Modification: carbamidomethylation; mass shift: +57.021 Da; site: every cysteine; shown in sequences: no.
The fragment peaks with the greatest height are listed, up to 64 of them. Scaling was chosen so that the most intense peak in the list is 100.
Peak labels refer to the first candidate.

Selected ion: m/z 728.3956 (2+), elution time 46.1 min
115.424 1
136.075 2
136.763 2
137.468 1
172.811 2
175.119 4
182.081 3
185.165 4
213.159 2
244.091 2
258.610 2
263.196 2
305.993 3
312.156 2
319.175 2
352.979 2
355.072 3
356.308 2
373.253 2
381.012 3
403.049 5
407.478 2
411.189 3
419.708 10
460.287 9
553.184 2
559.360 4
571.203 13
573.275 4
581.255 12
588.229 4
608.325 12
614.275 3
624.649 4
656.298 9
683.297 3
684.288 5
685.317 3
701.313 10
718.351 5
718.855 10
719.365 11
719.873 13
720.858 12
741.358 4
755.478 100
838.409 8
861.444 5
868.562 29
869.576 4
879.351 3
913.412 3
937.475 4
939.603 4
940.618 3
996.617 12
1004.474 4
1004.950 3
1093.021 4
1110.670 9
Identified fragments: y1 +R = 175.12 | y3 +VV = 373.25 | y4 +S = 460.29 | y5 +V = 559.36 | y7 +PV = 755.48 | y8 +L = 868.56 | y9 +A = 939.60 | y10 +G = 996.62 | y11 +N = 1110.67 | b6 = 588.23 | b7 +L = 701.31 | b6-NH3 = 571.20 | b7-H2O = 683.30 | b7-NH3 = 684.29 | p-NH3++ = 719.87
Peptide call: [+42.0106]-SSENGALPVVSVVR (near certain, 99%)
Modified residues: acetylation on the N-terminus; Formula: C62H106N18O22; Mass error: +2.6 ppm; Explained intensity: 53%; Cleavages seen: 9 of 13; Species: Homo sapiens; Order taken from the database: S1-E3, P8-V9

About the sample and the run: Biological source: Homo sapiens. The proteins underwent trypsin digestion. For these spectra the fragmentation method was HCD.